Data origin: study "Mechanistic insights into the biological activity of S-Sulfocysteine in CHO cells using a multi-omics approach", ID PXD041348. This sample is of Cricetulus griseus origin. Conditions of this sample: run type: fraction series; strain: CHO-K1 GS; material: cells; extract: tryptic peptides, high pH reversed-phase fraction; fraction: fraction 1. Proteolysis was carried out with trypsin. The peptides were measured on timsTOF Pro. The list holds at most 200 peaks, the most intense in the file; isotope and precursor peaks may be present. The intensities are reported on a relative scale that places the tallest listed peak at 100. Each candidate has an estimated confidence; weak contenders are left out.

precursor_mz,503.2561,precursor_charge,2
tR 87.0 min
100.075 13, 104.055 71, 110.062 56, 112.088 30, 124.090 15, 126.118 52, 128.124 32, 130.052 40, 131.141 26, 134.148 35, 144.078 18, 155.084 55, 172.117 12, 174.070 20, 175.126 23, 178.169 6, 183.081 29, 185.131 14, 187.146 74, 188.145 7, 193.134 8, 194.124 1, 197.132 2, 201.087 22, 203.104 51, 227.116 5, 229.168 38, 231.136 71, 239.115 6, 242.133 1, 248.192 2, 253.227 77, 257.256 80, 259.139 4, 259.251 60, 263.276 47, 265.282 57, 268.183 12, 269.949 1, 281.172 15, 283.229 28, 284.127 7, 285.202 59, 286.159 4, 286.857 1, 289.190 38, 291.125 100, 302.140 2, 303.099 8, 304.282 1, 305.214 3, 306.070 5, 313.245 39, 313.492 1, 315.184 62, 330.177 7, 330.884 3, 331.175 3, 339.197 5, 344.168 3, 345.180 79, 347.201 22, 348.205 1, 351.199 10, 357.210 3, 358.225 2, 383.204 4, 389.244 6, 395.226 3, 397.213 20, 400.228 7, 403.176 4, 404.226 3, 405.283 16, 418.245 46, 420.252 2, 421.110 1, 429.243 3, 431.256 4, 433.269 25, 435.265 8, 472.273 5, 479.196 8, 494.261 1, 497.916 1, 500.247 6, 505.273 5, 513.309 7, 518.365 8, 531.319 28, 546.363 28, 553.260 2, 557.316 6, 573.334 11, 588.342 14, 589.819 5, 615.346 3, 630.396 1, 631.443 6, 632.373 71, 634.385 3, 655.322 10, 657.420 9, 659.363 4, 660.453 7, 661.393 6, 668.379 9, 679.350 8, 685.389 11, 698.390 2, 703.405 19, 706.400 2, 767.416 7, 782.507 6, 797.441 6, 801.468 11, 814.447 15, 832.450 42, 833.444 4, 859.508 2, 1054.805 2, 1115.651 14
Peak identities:
104.055	imm. M
126.118	reporter ion
128.124	reporter ion
131.141	reporter ion
134.148	reporter ion
259.139	y2-NH3
303.099	b2
330.177	y3-NH3
347.201	y3
348.205	y3+i
400.228	y4-H2O
418.245	y4
513.309	y5-H2O
531.319	y5
615.346	y6-NH3
632.373	y6
685.389	y7-H2O
703.405	y7
814.447	y8-H2O
832.450	y8
Candidate sequences:
* (ac)-MEATLAATR (prob. 99%)
PTMs: acetylation on the N-terminus
Chemical formula: C41H72N12O15S
Matched intensity: 22%
Bond coverage: 6 of 8
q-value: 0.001
Precursor neutral mass: 1004.498 Da
Order taken from the database: A7-R9